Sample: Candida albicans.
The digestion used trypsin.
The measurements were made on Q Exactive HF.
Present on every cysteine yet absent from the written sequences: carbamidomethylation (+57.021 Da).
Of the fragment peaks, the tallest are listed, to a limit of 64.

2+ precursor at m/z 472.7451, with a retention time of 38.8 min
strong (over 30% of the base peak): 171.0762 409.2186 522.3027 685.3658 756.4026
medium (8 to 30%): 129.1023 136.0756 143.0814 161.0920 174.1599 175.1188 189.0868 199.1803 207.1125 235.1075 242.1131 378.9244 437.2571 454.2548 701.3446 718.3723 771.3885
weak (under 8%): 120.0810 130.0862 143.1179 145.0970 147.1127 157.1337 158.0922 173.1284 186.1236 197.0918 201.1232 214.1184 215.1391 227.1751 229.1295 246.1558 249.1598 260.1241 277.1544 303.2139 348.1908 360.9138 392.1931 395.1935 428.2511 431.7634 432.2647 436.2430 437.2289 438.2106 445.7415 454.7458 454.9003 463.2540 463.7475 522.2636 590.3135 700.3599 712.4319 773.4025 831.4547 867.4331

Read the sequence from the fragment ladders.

Precursor m/z 472.7451 at 2+ works out to 943.476 Da neutral mass.

We read the y series from the C-terminus, starting from water plus a proton (19.018):
y1 175.1188: +156.1010 = R
y2 246.1558: +71.0370 = A
y3 409.2186: +163.0628 = Y
y4 522.3027: +113.0841 = L/I
y5 685.3658: +163.0631 = Y
y6 756.4026: +71.0368 = A
Intact peptide (MH+) less the final y ion: 188.08 = a gap, perhaps G + M, or S + T

b ladder, starting at 1.007 for a proton, read from the N-terminus:
b2 189.0868: +188.0795 = a gap, perhaps G + M, or S + T
b3 260.1241: +71.0373 = A

Result: <188.0795>AYLYAR, incomplete where a mass is shown. I and L are not distinguished.

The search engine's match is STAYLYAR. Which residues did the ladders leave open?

Gap 188.0795 -> ST (188.080)
Peptide mass: 943.476 Da (calculated).

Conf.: 99%
Matched peaks: 175.1188 is y1 +R, 246.1558 is y2 +A, 409.2186 is y3 +Y, 522.3027 is y4 +L, 685.3658 is y5 +Y, 756.4026 is y6 +A, 189.0868 is b2 +ST, 260.1241 is b3 +A, 158.0922 is y1-NH3, 229.1295 is y2-NH3, 392.1931 is y3-NH3, 171.0762 is b2-H2O, 242.1131 is b3-H2O, 161.0920 is a2, 207.1125 is internal AY-CO, 235.1075 is internal AY, 249.1598 is internal YL-CO, 277.1544 is internal YL, 348.1908 is internal AYL, 136.0756 is immonium Y